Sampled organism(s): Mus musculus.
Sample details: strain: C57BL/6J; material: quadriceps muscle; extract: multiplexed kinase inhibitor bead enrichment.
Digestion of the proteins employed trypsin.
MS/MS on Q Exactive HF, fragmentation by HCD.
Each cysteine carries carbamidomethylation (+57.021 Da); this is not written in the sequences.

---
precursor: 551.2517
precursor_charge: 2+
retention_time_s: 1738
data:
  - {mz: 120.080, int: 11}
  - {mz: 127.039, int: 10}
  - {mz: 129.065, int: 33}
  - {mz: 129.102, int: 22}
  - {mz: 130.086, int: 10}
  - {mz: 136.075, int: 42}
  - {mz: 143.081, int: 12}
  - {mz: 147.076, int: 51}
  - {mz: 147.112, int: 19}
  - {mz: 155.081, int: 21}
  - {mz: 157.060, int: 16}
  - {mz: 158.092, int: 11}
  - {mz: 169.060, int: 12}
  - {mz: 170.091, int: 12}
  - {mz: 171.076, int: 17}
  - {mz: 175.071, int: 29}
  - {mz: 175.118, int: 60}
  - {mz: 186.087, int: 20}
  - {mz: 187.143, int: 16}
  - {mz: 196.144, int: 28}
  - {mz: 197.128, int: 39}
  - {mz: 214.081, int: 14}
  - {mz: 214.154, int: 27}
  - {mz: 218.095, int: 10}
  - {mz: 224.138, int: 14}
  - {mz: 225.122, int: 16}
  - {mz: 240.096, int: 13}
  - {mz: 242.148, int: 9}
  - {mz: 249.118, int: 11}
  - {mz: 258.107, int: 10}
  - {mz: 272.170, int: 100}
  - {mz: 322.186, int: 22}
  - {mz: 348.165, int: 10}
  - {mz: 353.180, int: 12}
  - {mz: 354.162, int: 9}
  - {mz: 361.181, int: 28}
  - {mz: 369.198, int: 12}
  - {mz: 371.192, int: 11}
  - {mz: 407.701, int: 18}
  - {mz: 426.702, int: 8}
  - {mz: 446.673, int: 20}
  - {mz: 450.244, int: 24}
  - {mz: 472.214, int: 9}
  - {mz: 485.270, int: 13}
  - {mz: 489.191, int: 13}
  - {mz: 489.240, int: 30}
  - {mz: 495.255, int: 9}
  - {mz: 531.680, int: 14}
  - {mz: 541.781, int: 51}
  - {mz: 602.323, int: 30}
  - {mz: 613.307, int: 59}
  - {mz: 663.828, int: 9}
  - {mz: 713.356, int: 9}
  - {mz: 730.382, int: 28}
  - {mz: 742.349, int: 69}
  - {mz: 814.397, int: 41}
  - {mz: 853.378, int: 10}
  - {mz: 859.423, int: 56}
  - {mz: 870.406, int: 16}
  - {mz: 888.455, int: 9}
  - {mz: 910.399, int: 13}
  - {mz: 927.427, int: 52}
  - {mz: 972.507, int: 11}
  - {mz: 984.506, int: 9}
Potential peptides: {"SSGQEYQFR": "99%"}
Mods: none
Chemical formula: C47H68N14O17
Theoretical neutral mass: 1100.4887 Da
Precursor error: +0.1 ppm
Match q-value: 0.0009
From protein: Titin (Ttn, A2ASS6)
Residues: 26065-26073
Peptide ends: one end was not made by the enzyme
Order not shown by the fragments: none
Assigned peaks: y1 175.118 | y2 322.186 | y3 450.244 | y4 613.307 | y5 742.349 | y6 870.406 | y7 927.427 | b2 175.071 | b5 489.191 | y1-17 158.092 | y6-17 853.378 | y6-18^2+ 426.702 | y7-17 910.399 | b2-18 157.060 | b3-18 214.081 | a2 147.076 | imm F 120.080 | imm Y 136.075